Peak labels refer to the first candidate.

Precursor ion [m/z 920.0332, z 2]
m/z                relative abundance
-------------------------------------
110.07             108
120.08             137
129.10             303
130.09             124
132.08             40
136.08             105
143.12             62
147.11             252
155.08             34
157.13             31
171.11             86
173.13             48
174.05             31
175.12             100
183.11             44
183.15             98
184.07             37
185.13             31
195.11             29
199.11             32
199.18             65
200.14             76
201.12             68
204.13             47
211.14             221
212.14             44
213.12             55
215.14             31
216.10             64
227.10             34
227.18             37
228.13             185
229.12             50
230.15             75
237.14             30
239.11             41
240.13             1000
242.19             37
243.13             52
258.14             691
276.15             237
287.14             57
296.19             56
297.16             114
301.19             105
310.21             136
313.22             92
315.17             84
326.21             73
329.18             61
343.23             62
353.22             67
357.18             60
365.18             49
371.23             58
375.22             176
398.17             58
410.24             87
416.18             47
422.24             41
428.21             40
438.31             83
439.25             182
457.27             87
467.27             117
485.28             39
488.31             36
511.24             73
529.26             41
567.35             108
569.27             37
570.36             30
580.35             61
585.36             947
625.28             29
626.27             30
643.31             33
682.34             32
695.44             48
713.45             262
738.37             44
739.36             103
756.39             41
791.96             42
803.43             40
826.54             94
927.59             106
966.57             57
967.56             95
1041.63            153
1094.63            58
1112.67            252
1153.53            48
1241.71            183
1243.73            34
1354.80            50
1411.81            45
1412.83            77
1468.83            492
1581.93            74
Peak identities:
- y1-H2O, 129.10
- y1-NH3, 130.09
- internal LG-CO, 143.12
- y1, 147.11
- internal LG, 171.11
- internal SI-CO, 173.13
- internal SI-H2O, 183.11
- internal PL-CO, 183.15
- internal IL-CO, 199.18
- internal SI, 201.12
- internal PL, 211.14
- internal TL, 215.14
- internal NT, 216.10
- internal IL, 227.18
- internal LGG, 228.13
- internal VE, 229.12
- a3, 230.15
- b3-H2O, 240.13
- internal LK, 242.19
- internal LE, 243.13
- b3, 258.14
- y2, 276.15
- internal ANT, 287.14
- internal PLV, 310.21
- internal NTL, 329.18
- a4, 343.23
- b4-H2O, 353.22
- internal GGLE, 357.18
- b4, 371.23
- y3, 375.22
- internal EANT, 416.18
- internal KPLV, 438.31
- internal PLVE, 439.25
- internal NTLK, 457.27
- b6-H2O, 467.27
- y4, 488.31
- y5-H2O, 567.35
- y5, 585.36
- y6-H2O, 695.44
- y6, 713.45
- y7, 826.54
- y8, 927.59
- y9, 1041.63
- y10, 1112.67
- y11, 1241.71
- y12, 1354.80
- y13, 1411.81
- y14, 1468.83
- y15, 1581.93
Peptide call: GSILGGLEANTLKPLVEK
Conf.: 99%
Chemical formula: C82H143N21O26
Monoisotopic mass: 1838.0513 Da
Precursor mass error: +0.3 ppm
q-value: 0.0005
Order taken from the database: G1-I3

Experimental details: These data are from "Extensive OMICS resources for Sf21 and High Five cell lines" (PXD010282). The study's record names Spodoptera frugiperda and Trichoplusia ni. Sample details: strain: Sf21; material: cells; extract: tryptic peptides, high pH reversed-phase prefractionated; method: MaxQuant Andromeda peak list, HCD FTMS. Enzyme: trypsin. Fragment peaks have been charge-reduced to 1+ wherever their charge could be determined.